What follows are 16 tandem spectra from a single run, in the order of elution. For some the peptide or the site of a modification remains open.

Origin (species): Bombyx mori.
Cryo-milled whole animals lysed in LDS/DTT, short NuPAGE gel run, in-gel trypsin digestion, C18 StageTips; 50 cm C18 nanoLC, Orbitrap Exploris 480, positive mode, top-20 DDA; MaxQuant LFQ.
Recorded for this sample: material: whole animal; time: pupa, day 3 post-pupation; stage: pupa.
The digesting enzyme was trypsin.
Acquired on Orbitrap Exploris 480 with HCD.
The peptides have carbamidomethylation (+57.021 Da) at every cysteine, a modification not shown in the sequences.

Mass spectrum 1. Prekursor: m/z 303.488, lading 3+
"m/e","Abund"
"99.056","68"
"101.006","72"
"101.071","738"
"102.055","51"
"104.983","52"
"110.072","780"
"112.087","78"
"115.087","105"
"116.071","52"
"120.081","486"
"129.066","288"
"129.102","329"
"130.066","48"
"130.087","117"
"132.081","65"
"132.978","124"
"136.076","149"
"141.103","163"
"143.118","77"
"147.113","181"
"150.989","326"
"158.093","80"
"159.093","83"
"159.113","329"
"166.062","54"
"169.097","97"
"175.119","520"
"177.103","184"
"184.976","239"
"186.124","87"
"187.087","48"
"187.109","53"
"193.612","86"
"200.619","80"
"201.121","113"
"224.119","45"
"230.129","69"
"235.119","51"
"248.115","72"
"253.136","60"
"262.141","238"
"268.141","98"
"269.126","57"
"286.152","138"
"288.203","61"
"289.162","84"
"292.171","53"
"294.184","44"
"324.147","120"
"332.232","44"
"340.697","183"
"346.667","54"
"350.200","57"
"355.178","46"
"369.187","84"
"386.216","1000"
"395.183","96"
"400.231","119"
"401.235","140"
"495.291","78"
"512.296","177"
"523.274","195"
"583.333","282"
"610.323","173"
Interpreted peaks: 101.071 = a2; 110.072 = immonium H; 112.087 = immonium R-NH3; 129.066 = b2; 158.093 = y1-NH3; 159.093 = immonium W; 175.119 = y1; 193.612 = y4^2; 235.119 = internal HP; 262.141 = y5^2; 289.162 = y3; 324.147 = internal WH; 346.667 = y6-NH3^2; 355.178 = y6^2; 369.187 = y4-NH3; 386.216 = y4; 395.183 = internal AWH; 523.274 = y5
Shortlist: {"GAAWHPGGR": "confident"}
Explained intensity: 45%
Backbone bonds with an ion: 6 of 8
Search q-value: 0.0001

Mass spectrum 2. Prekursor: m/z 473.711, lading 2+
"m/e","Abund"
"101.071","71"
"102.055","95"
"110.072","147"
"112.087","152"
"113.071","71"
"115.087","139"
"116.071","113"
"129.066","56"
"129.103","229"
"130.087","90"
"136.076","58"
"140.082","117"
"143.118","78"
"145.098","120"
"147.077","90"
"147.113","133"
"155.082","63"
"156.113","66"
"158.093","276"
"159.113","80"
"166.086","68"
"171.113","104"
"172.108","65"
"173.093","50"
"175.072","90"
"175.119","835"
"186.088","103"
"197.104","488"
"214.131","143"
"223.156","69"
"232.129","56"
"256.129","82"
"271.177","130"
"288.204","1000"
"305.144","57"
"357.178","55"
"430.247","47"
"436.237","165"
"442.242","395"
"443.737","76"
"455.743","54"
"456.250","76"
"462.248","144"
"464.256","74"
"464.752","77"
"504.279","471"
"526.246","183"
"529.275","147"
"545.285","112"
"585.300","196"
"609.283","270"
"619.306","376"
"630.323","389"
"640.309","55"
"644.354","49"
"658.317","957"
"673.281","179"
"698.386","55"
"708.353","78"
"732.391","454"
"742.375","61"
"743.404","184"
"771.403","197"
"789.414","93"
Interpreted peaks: 112.087 = immonium R-NH3; 147.077 = a2; 158.093 = y1-NH3; 175.072 = b2; 175.119 = y1; 256.129 = b3-H2O; 357.178 = b4-CH4SO; 462.248 = y4-CH4SO; 526.246 = y4; 609.283 = y5-CH4SO; 673.281 = y5; 708.353 = y6-CH4SO
Shortlist: {"SSVM[Oxidation]GM[Oxidation]FR": "confident"}
Explained intensity: 22%
Backbone bonds with an ion: 4 of 7
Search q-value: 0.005

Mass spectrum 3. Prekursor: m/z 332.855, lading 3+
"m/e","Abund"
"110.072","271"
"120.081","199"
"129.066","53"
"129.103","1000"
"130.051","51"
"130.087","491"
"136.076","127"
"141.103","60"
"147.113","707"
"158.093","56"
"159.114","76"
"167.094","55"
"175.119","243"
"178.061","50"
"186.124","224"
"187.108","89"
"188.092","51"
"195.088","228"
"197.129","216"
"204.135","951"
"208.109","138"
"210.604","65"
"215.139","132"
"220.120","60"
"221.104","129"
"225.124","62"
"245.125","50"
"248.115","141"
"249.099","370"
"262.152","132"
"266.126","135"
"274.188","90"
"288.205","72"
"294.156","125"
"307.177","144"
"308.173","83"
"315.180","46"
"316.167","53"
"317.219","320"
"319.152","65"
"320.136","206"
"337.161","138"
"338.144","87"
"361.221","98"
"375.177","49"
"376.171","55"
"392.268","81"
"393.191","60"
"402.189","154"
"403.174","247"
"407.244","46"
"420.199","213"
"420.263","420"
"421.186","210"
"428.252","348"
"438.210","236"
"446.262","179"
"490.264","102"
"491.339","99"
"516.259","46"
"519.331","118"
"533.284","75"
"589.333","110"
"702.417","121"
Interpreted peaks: 110.072 = immonium H; 129.103 = y1-H2O; 130.087 = y1-NH3; 147.113 = y1; 159.114 = y3^2; 186.124 = y2-H2O; 187.108 = y2-NH3; 197.129 = internal TI-H2O; 204.135 = y2; 210.604 = b4-H2O^2; 215.139 = internal TI; 248.115 = b2-H2O; 249.099 = b2-NH3; 266.126 = b2; 317.219 = y3; 319.152 = b3-H2O; 320.136 = b3-NH3; 337.161 = b3; 420.199 = b4-H2O; 421.186 = b4-NH3; 428.252 = y4-H2O; 438.210 = b4; 446.262 = y4; 533.284 = b5-H2O
Shortlist: {"QHATIEIGK": "confident"}
Explained intensity: 62%
Backbone bonds with an ion: 7 of 8
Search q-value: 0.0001
Probable second peptide in the scan: VGHIVEVSR [z=3] - 175.119 = y1; 262.152 = y2; 294.156 = b3; 361.221 = y3; 407.244 = b4; 490.264 = y4; 589.333 = y5; 702.417 = y6

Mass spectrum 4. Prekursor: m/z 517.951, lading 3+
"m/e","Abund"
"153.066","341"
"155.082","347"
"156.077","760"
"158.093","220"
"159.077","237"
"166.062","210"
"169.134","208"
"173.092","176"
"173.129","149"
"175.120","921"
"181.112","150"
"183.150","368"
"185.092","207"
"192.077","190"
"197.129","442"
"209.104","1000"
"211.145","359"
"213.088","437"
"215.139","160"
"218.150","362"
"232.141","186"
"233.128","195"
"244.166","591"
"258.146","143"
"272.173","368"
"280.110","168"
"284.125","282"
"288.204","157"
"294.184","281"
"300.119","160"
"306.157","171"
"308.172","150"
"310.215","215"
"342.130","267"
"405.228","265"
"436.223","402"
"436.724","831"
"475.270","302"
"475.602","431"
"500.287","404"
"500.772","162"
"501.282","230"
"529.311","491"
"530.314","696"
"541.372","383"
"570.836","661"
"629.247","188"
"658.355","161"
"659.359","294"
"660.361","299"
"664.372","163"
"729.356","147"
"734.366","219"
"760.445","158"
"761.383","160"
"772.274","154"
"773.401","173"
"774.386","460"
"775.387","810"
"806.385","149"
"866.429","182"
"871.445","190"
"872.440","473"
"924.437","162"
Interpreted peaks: 218.150 = y2; 541.372 = y5; 570.836 = y11^2
Shortlist: {"AGPGEPSDATKPIIAK": "tentative"}

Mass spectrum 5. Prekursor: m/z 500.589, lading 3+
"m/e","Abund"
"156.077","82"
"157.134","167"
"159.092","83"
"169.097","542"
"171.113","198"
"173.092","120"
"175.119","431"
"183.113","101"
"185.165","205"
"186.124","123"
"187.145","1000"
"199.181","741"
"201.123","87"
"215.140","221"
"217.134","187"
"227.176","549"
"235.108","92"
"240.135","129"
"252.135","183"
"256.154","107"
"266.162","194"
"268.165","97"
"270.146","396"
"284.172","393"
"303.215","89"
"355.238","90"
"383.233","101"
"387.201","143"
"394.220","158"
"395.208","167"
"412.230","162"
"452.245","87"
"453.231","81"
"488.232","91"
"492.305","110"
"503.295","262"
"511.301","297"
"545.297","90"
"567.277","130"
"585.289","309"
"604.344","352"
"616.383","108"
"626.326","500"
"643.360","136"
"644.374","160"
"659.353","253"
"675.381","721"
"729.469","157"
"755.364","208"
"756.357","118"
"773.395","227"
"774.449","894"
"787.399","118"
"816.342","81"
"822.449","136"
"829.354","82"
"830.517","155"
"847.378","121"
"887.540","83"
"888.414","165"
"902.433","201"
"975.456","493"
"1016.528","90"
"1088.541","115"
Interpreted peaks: 240.135 = b3; 252.135 = internal PAT-H2O; 256.154 = y4^2; 266.162 = y2-H2O; 270.146 = internal PAT; 284.172 = y2; 387.201 = y6^2; 394.220 = y3-H2O; 395.208 = y3-NH3; 412.230 = y3; 453.231 = y12^3; 488.232 = y8^2; 511.301 = y4; 585.289 = internal PATLSD; 626.326 = y5; 773.395 = y6; 888.414 = y7; 975.456 = y8; 1088.541 = b11
Shortlist: {"AAPATLSDFDVQHK": "confident"}
Explained intensity: 30%
Backbone bonds with an ion: 9 of 13
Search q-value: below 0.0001

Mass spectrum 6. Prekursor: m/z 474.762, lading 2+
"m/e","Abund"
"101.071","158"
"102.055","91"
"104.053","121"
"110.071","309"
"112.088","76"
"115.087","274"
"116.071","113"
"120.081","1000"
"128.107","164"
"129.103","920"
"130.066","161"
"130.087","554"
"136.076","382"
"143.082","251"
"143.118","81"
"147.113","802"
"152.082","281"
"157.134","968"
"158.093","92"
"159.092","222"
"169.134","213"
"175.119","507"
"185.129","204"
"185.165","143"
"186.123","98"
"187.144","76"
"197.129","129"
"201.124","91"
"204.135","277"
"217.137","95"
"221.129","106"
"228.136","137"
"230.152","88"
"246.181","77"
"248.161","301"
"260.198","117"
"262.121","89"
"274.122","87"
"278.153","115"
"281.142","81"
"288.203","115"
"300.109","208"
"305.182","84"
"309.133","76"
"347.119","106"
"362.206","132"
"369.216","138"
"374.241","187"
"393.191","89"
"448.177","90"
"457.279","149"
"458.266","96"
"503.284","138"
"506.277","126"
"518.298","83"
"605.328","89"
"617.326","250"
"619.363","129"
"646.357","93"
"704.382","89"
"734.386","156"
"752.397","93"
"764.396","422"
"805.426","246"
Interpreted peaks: 102.055 = immonium E; 120.081 = immonium F; 129.103 = y1-H2O; 130.087 = y1-NH3; 147.113 = y1; 157.134 = a2; 185.129 = b2; 186.123 = y2-H2O; 204.135 = y2; 228.136 = internal GIG; 374.241 = y4; 503.284 = y5; 617.326 = y6; 764.396 = y7
Shortlist: {"ALFNEGIGK": "confident"}
Explained intensity: 45%
Backbone bonds with an ion: 6 of 8
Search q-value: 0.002

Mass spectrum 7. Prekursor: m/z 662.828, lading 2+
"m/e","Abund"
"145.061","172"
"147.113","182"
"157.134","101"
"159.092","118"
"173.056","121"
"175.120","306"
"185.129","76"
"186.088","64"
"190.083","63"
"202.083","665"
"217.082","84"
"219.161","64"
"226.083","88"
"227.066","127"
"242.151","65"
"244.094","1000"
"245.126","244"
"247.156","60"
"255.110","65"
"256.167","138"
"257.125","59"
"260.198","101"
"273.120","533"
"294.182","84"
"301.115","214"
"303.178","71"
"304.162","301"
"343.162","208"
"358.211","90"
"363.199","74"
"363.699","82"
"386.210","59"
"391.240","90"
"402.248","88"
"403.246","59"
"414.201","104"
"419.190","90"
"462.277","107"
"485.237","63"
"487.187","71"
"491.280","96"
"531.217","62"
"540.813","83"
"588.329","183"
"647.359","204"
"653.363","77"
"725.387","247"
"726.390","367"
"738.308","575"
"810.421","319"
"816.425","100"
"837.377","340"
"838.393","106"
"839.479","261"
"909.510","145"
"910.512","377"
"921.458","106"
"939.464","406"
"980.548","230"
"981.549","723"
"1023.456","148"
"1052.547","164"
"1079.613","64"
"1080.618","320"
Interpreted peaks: 145.061 = b2; 147.113 = y1; 186.088 = internal GGA; 202.083 = b3; 242.151 = internal GAI; 245.126 = a4; 255.110 = b4-H2O; 257.125 = internal GQA; 260.198 = y2; 273.120 = b4; 391.240 = y3; 462.277 = y4; 647.359 = y6; 810.421 = y7; 921.458 = y8-H2O; 939.464 = y8; 1052.547 = y9
Shortlist: {"SGGAIEYGQAMLK": "fairly confident"}
Explained intensity: 29%
Backbone bonds with an ion: 10 of 12
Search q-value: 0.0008
Probable second peptide in the scan: GDQWVGFDDER [z=2] - 173.056 = b2; 175.120 = y1; 301.115 = b3; 304.162 = y2; 419.190 = y3; 738.308 = y6; 837.377 = y7; 1023.456 = y8

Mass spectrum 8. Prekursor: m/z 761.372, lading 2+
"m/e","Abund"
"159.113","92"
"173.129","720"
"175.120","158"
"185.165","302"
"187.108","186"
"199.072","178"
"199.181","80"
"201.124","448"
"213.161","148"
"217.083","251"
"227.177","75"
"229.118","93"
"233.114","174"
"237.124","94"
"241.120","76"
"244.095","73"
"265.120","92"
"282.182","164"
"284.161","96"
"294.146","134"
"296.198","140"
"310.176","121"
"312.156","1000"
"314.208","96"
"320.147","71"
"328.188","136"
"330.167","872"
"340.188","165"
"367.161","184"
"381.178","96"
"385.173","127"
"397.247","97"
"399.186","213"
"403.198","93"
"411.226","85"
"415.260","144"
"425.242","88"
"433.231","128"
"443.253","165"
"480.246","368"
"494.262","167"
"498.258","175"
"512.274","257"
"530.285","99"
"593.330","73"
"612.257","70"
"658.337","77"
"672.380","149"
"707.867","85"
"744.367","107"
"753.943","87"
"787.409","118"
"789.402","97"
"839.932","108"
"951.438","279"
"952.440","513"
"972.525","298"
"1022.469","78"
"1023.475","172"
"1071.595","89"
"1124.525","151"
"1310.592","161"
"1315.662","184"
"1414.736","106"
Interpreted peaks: 175.120 = y1; 185.165 = a2; 213.161 = b2; 310.176 = b3-H2O; 328.188 = b3; 612.257 = y5; 951.438 = y8; 1022.469 = y9
Shortlist: {"VLDATAPLEGGYCR": "fairly confident"}
Explained intensity: 11%
Backbone bonds with an ion: 6 of 13
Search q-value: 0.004

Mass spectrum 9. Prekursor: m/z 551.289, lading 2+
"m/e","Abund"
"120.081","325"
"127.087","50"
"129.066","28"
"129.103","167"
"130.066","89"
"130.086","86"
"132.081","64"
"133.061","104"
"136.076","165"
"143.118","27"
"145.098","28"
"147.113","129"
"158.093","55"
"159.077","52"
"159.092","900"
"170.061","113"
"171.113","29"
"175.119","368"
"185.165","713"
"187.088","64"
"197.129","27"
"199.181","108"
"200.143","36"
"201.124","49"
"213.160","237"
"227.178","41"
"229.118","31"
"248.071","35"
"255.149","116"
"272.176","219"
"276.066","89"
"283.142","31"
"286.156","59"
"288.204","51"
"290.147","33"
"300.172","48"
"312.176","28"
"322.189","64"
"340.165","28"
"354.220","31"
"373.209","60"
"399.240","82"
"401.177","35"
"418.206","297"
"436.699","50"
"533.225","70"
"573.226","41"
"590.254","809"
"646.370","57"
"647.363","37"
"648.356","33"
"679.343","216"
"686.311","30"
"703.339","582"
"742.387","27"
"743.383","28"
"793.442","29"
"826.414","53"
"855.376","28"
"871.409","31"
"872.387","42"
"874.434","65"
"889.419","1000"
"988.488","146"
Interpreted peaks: 143.118 = internal LG-CO; 158.093 = y1-NH3; 159.092 = immonium W; 171.113 = internal LG; 175.119 = y1; 185.165 = a2; 213.160 = b2; 272.176 = internal WL-CO; 286.156 = internal VW; 290.147 = y2; 300.172 = internal WL; 399.240 = b3; 401.177 = y3-NH3; 418.206 = y3; 436.699 = y7-NH3^2; 573.226 = y5-NH3; 590.254 = y5; 686.311 = y6-NH3; 703.339 = y6; 871.409 = y7-H2O; 872.387 = y7-NH3; 889.419 = y7; 988.488 = y8
Shortlist: {"IVWLGDQDR": "confident"}
Explained intensity: 67%
Backbone bonds with an ion: 7 of 8
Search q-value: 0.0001

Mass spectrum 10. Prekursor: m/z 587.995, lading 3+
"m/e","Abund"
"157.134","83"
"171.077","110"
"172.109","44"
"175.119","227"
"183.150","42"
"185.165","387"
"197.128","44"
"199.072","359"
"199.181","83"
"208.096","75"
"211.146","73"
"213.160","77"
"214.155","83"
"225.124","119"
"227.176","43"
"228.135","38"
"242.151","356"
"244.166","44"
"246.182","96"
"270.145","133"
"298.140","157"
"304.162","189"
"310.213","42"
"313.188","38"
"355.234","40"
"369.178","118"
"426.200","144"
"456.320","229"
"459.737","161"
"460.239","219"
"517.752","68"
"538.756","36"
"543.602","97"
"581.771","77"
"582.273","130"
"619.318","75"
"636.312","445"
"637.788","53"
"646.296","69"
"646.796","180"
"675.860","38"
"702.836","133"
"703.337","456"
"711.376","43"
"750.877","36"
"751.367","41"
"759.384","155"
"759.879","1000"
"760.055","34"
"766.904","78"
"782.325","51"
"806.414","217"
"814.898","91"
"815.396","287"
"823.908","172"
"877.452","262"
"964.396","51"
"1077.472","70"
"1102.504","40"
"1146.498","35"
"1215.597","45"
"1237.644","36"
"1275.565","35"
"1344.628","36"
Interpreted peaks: 185.165 = a2; 213.160 = b2; 246.182 = y2; 456.320 = y4; 619.318 = y10^2; 675.860 = y11^2; 711.376 = y12^2; 766.904 = y13-NH3^2; 1237.644 = y10
Shortlist: {"LVQALCNEHQIPLVK": "fairly confident"}
Explained intensity: 12%
Backbone bonds with an ion: 6 of 14
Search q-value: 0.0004

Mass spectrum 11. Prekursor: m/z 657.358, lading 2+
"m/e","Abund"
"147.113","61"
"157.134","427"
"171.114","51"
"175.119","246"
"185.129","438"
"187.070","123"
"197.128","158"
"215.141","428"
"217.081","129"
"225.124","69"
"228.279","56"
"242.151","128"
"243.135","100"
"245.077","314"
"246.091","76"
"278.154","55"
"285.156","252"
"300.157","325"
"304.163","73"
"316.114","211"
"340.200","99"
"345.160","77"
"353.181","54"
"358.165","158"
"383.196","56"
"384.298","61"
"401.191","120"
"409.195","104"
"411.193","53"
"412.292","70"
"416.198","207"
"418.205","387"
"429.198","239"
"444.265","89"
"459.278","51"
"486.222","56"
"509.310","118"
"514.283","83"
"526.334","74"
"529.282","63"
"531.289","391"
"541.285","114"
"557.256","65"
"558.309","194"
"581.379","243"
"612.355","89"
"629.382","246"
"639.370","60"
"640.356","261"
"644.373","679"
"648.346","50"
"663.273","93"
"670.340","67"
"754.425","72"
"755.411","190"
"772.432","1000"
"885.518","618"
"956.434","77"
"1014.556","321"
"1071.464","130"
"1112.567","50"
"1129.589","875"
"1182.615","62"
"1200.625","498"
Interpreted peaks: 157.134 = a2; 175.119 = y1; 185.129 = b2; 187.070 = internal AD; 215.141 = internal EL-CO; 217.081 = internal DE-CO; 225.124 = internal EL-H2O; 242.151 = internal LQ; 243.135 = internal EL; 245.077 = internal DE; 300.157 = b3; 304.163 = y2; 316.114 = internal ADE; 418.205 = y3; 429.198 = b4; 486.222 = internal DELQ; 531.289 = y4; 644.373 = y5; 648.346 = parent-H2O^2; 670.340 = b6; 754.425 = y6-H2O; 755.411 = y6-NH3; 772.432 = y6; 885.518 = y7; 1014.556 = y8; 1112.567 = y9-NH3; 1129.589 = y9; 1182.615 = y10-H2O; 1200.625 = y10
Shortlist: {"IADELQLINER": "confident"}
Explained intensity: 69%
Backbone bonds with an ion: 10 of 10
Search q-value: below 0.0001

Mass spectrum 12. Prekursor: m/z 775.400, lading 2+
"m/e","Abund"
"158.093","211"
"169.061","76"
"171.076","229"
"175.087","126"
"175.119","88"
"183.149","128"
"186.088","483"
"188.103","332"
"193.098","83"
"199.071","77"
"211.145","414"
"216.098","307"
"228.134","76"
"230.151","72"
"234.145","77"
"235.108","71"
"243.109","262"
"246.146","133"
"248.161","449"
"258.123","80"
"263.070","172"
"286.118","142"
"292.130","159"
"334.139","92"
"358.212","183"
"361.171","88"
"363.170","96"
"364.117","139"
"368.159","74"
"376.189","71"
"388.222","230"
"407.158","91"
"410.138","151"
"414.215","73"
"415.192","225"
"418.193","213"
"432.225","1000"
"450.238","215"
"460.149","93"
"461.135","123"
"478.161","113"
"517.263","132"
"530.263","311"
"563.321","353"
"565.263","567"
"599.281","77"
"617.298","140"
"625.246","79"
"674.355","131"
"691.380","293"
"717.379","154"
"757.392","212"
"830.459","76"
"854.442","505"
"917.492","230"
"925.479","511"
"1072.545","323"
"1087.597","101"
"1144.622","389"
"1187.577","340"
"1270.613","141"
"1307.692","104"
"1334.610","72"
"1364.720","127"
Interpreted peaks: 158.093 = a2; 169.061 = b2-NH3; 186.088 = b2; 228.134 = internal GGL; 234.145 = y2; 243.109 = b3; 292.130 = internal AGY; 388.222 = y4; 450.238 = y9-H2O^2; 517.263 = y5; 674.355 = y14-NH3^2; 717.379 = y7; 830.459 = y8; 917.492 = y9; 1087.597 = y11; 1144.622 = y12; 1307.692 = y13; 1364.720 = y14
Shortlist: {"NAGYGGLSLSIEGPSK": "confident"}
Explained intensity: 25%
Backbone bonds with an ion: 10 of 15
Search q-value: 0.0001

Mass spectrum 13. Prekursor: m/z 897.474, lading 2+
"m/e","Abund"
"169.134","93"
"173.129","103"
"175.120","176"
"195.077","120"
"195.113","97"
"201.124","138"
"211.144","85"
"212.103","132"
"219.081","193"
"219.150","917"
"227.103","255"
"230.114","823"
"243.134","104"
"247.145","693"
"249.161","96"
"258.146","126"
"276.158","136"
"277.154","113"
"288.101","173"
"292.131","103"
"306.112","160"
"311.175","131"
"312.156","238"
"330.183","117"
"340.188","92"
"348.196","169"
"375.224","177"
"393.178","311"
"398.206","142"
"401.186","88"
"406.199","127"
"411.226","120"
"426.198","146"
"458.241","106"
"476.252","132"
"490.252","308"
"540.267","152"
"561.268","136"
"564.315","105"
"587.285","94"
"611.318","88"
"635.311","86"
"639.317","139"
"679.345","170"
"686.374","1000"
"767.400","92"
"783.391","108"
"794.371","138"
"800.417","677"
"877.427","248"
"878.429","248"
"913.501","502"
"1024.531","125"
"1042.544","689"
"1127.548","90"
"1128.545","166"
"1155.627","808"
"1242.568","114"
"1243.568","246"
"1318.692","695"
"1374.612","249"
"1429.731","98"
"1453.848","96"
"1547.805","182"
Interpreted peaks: 173.129 = internal VT-CO; 201.124 = internal VT; 212.103 = internal NP; 219.150 = a2; 230.114 = internal TQ; 243.134 = internal LE; 247.145 = b2; 249.161 = internal YL-CO; 258.146 = y2-H2O; 276.158 = y2; 277.154 = internal YL; 292.131 = internal QY; 311.175 = internal NPV; 312.156 = internal PVD; 330.183 = b3-H2O; 348.196 = b3; 375.224 = y3; 393.178 = internal TQY; 406.199 = internal YLE; 411.226 = internal PVDV; 426.198 = internal NPVD; 458.241 = b4-H2O; 476.252 = b4; 490.252 = y4; 540.267 = internal PVDVE; 611.318 = a5; 639.317 = b5; 686.374 = y6; 783.391 = y7-NH3; 800.417 = y7; 913.501 = y8; 1024.531 = y9-H2O; 1042.544 = y9; 1155.627 = y10; 1318.692 = y11; 1429.731 = y12-NH3; 1547.805 = y13
Shortlist: {"FVTQYLEINPVDVEK": "confident"}
Explained intensity: 73%
Backbone bonds with an ion: 11 of 14
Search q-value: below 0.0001

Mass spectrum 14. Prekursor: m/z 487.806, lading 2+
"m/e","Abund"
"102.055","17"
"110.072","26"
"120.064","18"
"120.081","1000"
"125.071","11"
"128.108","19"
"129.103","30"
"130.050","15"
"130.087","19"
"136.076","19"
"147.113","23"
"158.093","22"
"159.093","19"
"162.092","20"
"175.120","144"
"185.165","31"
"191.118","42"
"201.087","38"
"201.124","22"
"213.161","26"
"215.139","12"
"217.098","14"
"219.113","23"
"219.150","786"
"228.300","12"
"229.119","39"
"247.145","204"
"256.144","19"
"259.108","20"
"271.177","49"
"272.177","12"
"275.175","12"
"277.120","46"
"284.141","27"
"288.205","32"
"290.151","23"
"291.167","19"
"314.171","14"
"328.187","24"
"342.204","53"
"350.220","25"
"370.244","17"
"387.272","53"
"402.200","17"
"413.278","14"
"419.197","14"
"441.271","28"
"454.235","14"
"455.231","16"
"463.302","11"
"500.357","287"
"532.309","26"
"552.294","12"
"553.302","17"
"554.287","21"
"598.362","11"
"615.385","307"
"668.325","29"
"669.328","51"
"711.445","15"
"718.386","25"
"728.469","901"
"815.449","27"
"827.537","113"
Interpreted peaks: 120.081 = immonium F; 158.093 = y1-NH3; 175.120 = y1; 185.165 = internal VL-CO; 201.124 = internal LD-CO; 213.161 = internal VL; 219.150 = a2; 229.119 = internal LD; 247.145 = b2; 271.177 = y2-NH3; 288.205 = y2; 328.187 = internal VLD; 342.204 = internal LDL; 370.244 = y3-NH3; 387.272 = y3; 441.271 = internal VLDL; 500.357 = y4; 598.362 = y5-NH3; 615.385 = y5; 711.445 = y6-NH3; 728.469 = y6; 827.537 = y7
Shortlist: {"FVLDLVLR": "confident"}
Explained intensity: 82%
Backbone bonds with an ion: 7 of 7
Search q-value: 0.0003

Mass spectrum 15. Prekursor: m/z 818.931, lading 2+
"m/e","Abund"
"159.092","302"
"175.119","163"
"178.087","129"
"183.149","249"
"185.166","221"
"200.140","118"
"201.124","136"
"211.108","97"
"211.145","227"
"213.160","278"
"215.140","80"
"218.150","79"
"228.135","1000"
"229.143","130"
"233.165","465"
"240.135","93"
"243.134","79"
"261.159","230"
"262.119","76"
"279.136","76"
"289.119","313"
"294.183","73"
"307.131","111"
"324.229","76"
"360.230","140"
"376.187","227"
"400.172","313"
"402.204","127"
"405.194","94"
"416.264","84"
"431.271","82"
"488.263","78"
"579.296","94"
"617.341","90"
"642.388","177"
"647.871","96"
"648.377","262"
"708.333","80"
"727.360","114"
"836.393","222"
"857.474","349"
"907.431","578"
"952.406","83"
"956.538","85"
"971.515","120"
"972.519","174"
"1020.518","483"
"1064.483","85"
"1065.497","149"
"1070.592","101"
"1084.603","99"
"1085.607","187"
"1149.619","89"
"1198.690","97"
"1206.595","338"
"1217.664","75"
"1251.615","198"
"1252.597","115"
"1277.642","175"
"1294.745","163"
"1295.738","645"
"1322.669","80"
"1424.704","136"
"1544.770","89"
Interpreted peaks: 159.092 = immonium W; 175.119 = y1; 185.166 = a2; 213.160 = b2; 360.230 = b3; 405.194 = internal FAW; 431.271 = b4; 579.296 = y5; 617.341 = b5; 708.333 = y6; 836.393 = y7; 907.431 = y8; 1020.518 = y9; 1206.595 = y10; 1277.642 = y11; 1424.704 = y12
Shortlist: {"VLFAWIAQETTAMR": "confident"}
Explained intensity: 30%
Backbone bonds with an ion: 9 of 13
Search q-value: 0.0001

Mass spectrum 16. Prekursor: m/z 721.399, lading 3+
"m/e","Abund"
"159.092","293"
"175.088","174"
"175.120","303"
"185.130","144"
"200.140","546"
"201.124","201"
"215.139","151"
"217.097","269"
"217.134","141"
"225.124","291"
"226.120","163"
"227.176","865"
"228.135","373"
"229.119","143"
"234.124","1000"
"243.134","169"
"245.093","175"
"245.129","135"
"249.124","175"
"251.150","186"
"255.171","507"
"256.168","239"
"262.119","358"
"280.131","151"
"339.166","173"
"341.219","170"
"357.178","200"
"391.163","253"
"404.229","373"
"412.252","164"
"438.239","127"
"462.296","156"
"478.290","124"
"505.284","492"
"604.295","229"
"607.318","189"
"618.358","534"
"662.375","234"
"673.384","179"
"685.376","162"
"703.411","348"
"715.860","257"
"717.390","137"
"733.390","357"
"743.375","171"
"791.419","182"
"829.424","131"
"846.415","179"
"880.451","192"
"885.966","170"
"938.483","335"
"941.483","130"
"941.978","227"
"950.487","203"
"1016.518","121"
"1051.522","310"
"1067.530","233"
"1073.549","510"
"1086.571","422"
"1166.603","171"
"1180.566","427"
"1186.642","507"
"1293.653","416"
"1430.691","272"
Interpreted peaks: 200.140 = a2; 228.135 = b2; 341.219 = b3; 412.252 = b4; 462.296 = y4; 662.375 = y6; 791.419 = y7; 938.483 = y8; 1067.530 = y9; 1166.603 = y10
Shortlist: {"NLLAIAAVTEVEFEEATTIK": "fairly confident"}
Explained intensity: 15%
Backbone bonds with an ion: 9 of 19
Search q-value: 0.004
Probable second peptide in the scan: NFELNIHLEGNFDLTGATR [z=3] - 175.120 = y1; 262.119 = b2; 391.163 = b3; 404.229 = y4; 618.358 = y6; 733.390 = y7; 880.451 = y8; 1051.522 = y10; 1180.566 = y11; 1293.653 = y12